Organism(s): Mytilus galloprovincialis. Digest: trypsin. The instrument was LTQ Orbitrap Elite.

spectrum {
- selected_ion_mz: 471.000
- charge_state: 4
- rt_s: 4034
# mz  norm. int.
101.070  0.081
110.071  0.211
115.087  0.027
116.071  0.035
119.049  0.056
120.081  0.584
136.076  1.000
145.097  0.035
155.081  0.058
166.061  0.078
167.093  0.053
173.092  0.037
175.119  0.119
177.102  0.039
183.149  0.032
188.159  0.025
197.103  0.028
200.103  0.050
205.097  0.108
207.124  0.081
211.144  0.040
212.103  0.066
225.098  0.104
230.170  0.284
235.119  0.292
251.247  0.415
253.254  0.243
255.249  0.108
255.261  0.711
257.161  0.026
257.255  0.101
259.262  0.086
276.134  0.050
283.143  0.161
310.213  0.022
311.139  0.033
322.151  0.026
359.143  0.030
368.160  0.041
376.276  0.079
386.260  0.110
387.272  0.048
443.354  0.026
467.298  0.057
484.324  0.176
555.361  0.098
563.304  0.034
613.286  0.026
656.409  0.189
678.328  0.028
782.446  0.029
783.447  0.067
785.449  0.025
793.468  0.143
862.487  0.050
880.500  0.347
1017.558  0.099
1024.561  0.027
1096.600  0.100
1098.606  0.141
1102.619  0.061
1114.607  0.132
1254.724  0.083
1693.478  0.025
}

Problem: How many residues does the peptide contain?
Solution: The peptide has 18 residues.

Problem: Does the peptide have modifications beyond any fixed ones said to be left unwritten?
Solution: No, there is none to report.

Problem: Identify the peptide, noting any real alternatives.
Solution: YFGAATGVPHSHTAPLVR [firm, 99%]

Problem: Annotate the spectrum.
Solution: 110.071 [H immonium], 120.081 [F immonium], 136.076 [Y immonium], 145.097 [internal-AT-CO], 155.081 [internal-AT-H2O], 173.092 [internal-AT], 175.119 [y1], 177.102 [internal-FG-CO], 183.149 [internal-PL-CO], 197.103 [internal-HS-CO], 200.103 [internal-GAA], 205.097 [internal-FG], 207.124 [internal-PH-CO], 211.144 [internal-PL], 225.098 [internal-HS], 235.119 [internal-PH], 257.161 [y2-NH3], 276.134 [internal-FGA], 283.143 [a2], 310.213 [internal-PLV], 311.139 [b2], 322.151 [internal-PHS], 368.160 [b3], 387.272 [y3], 467.298 [y4-NH3], 484.324 [y4], 555.361 [y5], 613.286 [b12^2], 656.409 [y6], 793.468 [y7], 862.487 [y8-H2O], 880.500 [y8], 1017.558 [y9], 1096.600 [y10-H2O], 1114.607 [y10]

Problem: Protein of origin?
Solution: Large subunit ribosomal protein L18e (MGAL_10B006662, A0A8B6FZD9), residues 151 to 168.